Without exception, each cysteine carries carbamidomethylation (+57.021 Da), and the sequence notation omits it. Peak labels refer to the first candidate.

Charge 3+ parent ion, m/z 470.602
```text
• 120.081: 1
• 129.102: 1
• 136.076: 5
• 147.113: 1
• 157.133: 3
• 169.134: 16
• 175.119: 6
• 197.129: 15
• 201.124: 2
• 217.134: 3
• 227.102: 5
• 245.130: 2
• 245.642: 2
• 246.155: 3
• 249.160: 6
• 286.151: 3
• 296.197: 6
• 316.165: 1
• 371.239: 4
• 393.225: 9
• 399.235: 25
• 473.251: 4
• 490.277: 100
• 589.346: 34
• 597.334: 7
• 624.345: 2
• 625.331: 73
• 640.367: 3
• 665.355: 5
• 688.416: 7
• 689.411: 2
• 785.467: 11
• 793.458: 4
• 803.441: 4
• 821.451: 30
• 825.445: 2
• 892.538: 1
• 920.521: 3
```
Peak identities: 175.119: y1 +R; 246.155: y2 +A; 393.225: y3 +F; 490.277: y4 +P; 245.642: y4 2+; 589.346: y5 +V; 688.416: y6 +V; 785.467: y7 +P; 286.151: b2 +RE; 399.235: b3 +L; 625.331: b5 +PE; 821.451: b7 +PV; 920.521: b8 +V; 473.251: y4-NH3; 803.441: b7-H2O; 371.239: a3; 597.334: a5; 793.458: a7; 169.134: internal PV-CO; 197.129: internal PV; 217.134: internal PF-CO; 227.102: internal PE; 245.130: internal PF; 296.197: internal PVV; 316.165: internal PFA; 120.081: immonium F
Best hit: RELPEPVVPFAR (99%)
Modified residues: none
Formula: C65H104N18O17
Theoretical neutral mass: 1408.7827 Da
Share of listed intensity explained: 91%
Source protein: Rho GTPase-activating protein 22 (ARHGAP22, Q7Z5H3)
Neutral mass: 1408.784 Da

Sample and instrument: Source organism: Homo sapiens. Precursors were fragmented using HCD.